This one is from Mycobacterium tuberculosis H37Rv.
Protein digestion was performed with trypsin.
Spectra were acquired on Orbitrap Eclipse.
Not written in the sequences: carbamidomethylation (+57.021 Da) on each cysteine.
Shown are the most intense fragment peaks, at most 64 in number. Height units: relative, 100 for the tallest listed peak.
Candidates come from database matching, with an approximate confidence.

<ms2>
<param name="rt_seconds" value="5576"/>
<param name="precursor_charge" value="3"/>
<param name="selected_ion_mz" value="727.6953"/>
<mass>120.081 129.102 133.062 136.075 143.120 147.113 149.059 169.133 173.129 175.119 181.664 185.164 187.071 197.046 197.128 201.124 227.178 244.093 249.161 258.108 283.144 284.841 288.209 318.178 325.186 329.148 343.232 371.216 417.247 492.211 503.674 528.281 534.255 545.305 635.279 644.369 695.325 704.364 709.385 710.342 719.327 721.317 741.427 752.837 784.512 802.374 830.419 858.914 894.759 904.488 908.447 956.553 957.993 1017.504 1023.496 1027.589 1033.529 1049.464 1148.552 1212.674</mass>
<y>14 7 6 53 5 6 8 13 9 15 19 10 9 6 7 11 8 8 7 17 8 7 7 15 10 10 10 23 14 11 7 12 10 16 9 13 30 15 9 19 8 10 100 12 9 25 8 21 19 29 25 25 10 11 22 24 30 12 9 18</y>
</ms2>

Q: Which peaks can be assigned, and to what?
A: y1-H2O = 129.102, Imm-Y = 136.075, y1 = 147.113, int. PV-CO = 169.133, int. TV-CO = 173.129, b2 = 187.071, int. PV = 197.128, int. TV = 201.124, b3 = 258.108, y3 = 318.178, int. PVQ = 325.186, b4 = 329.148, y7^2+ = 371.216, y4 = 417.247, b5 = 492.211, y5-NH3 = 528.281, y5 = 545.305, y6 = 644.369, b7 = 704.364, y7 = 741.427, y8 = 904.488, y9 = 1033.529, b10 = 1049.464, b11 = 1148.552

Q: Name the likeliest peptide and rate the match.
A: ADAAYLVDETVEYPVQVNGK (prob. 0.99)

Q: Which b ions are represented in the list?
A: b2, b3, b4, b5, b7, b10 and b11.

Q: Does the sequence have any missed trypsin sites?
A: None present.

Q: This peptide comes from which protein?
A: Leucine--tRNA ligase (leuS, P9WFV1), residues 900 to 919.

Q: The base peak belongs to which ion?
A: m/z 741.427 is labelled y7, which refers to the last 7 residues (PVQVNGK), charge 1+.